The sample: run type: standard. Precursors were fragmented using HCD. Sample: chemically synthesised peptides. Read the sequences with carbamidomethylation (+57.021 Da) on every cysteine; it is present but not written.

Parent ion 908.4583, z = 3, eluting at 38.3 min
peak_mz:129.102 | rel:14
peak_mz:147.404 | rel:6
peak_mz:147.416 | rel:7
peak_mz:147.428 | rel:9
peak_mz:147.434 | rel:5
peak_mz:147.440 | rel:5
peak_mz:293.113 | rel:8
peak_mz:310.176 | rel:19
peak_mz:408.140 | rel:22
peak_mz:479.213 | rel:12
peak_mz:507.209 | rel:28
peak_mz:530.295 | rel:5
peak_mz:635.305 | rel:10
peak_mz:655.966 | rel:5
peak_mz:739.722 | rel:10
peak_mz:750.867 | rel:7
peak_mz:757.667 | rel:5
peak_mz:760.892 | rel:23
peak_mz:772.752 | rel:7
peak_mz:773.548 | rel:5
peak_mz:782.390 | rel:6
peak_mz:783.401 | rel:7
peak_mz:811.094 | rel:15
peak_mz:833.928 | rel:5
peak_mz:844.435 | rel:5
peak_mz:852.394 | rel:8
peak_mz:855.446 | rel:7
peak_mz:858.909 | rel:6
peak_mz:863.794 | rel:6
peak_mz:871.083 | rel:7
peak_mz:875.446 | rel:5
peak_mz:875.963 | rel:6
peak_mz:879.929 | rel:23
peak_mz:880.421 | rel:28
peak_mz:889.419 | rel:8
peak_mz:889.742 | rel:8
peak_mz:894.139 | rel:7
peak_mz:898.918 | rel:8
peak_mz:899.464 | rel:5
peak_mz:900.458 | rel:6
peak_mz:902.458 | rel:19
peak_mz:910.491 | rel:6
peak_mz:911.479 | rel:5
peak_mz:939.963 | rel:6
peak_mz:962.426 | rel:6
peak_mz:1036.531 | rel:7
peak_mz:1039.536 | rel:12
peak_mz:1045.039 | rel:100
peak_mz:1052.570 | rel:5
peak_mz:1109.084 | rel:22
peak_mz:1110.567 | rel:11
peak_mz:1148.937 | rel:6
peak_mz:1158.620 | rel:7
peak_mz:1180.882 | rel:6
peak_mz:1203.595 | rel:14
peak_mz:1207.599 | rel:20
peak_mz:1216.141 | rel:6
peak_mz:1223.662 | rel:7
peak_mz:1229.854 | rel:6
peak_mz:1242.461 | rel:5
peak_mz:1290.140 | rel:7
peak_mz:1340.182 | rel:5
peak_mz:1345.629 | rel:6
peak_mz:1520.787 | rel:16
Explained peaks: {"310.176": "y2 +YK", "782.390": "y6", "910.491": "y7 +K", "1039.536": "y8 +E", "1110.567": "y9 +A", "1223.662": "y10 +I", "1520.787": "y13 +PAE", "760.892": "y13++", "875.446": "y15++ +TQ", "939.963": "y16++ +E", "1045.039": "y18++ +PL", "1109.084": "y19++ +K", "1158.620": "y20++ +V", "772.752": "y20+++", "1216.141": "y21++ +D", "811.094": "y21+++", "293.113": "b2 +YE", "408.140": "b3 +D", "507.209": "b4 +V", "635.305": "b5 +K", "1203.595": "b10", "750.867": "b13++ +PAE", "1207.599": "b21++", "129.102": "y1-H2O", "1036.531": "y18-NH3++", "833.928": "b15-H2O++", "898.918": "b16-NH3++", "479.213": "a4", "902.458": "precursor-H2O+++"}
Assignment: YEDVKPLETQPAEIAEKETLEYK
ID confidence: almost certain, 99%
Modifications: none; Calculated mass: 2722.3589 Da; Precursor error: -2.1 ppm; Intensity explained: 63%; Cleavages seen: 13 of 22; Order not fixed by the main ion series: Y1-E2, P6-L7, T9-Q10, P11-E13, E18-E21, Y22-K23